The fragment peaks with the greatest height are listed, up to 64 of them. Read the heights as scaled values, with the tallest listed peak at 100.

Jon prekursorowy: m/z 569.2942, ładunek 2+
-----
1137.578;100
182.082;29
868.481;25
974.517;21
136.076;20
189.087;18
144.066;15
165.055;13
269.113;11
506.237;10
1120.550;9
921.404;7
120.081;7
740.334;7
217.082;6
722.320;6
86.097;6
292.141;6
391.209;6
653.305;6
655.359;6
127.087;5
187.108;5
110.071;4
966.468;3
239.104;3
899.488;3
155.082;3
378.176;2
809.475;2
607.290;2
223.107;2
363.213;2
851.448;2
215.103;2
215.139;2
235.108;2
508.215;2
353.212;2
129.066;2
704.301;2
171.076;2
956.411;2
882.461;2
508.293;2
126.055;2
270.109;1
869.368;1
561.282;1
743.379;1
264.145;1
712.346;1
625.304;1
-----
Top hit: GPDGRFLRGY - 99%
Modifications: none
Elemental formula: C51H76N16O14
Precursor neutral mass: 1136.574 Da
Identified fragments:
86.10 L/I immonium
120.08 F immonium
127.09 a2
136.08 Y immonium
155.08 b2
182.08 y1
239.10 y2
270.11 b3
378.18 y3-NH3
508.29 y4
655.36 y5
743.38 b7
851.45 y7-NH3
868.48 y7
882.46 b8-NH3
899.49 b8
1137.58 parent

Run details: The biological source of the sample is Homo sapiens. The sample: extract: MHC class I immunoprecipitated peptides. Data were acquired on peptides that had not been treated with a protease. MS used: orbitrap.